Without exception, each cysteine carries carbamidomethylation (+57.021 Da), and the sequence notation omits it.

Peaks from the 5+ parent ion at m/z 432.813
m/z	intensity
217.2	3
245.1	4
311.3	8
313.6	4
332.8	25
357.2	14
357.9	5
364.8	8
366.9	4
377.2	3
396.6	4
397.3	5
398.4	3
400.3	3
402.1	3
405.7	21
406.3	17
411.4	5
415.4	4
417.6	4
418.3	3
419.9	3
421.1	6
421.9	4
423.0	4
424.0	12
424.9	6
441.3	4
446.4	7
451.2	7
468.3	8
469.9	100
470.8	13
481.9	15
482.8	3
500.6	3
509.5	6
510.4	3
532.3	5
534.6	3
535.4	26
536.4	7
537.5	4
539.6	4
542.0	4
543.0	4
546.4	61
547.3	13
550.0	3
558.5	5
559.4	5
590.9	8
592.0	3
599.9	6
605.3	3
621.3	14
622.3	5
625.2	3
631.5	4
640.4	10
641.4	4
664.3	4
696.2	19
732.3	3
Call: IKEEYEVAEMGAPHGSASVR [high, 90%]
Molecular formula: C92H146N26O32S | Monoisotopic mass: 2159.0317 Da | Bond coverage: 5 of 19 | Protein match: Interferon-induced transmembrane protein 3 (Ifitm3, Q9CQW9) | Protein's organism: Mus musculus
Matched peaks:
* 357.2 = y7^2+ or y11^3+
* 405.7 = y8^2+
* 424.0 = y13^3+
* 469.9 = y10^2+
* 481.9 = b8^2+
* 535.4 = y11^2+
* 546.4 = b9^2+
* 640.4 = b11^2+ or y18^3+

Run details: organism=Mus musculus. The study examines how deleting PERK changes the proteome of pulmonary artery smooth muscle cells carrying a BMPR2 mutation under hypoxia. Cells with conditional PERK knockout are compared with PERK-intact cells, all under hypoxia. Sample conditions: material: pulmonary artery smooth muscle cells; genotype: BMPR2 mutant, PERK conditional knockout; treatment: hypoxia. The proteins had been digested by trypsin. Mass spectrometer: Orbitrap Fusion ETD. Fragment masses are of low resolution, good to about 0.5 m/z.